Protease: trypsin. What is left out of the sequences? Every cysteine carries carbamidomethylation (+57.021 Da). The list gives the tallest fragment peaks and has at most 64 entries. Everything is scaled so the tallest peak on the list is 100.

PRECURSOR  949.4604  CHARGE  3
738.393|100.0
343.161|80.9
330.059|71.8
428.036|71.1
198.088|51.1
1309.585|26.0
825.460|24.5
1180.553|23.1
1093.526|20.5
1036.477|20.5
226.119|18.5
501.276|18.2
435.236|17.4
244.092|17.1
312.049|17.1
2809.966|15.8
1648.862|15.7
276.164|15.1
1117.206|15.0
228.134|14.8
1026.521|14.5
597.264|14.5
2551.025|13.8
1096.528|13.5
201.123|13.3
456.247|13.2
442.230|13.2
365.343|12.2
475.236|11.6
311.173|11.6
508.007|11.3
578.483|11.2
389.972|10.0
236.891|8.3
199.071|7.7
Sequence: VQDVIPQANADWTVESGSPATSSAPYR 0.90
Mods: none; Chemical formula: C123H188N34O44; Calculated monoisotopic mass: 2845.3519 Da; Precursor error: +2.6 ppm; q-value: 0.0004; Measured neutral mass: 2845.359 Da; Order not shown by the fragments: V1-Q2, I5-V14, G17-S18, P19-A24, P25-R27
Labelled peaks:
| m/z | ion |
|---|---|
| 228.134 | b2 |
| 343.161 | b3 |
| 435.236 | y3 |
| 442.230 | b4 |
| 456.247 | QDVI internal |
| 475.236 | y9^2+ |
| 597.264 | PQANAD internal |
| 1093.526 | y11 |
| 1180.553 | y12 |
| 1309.585 | y13 |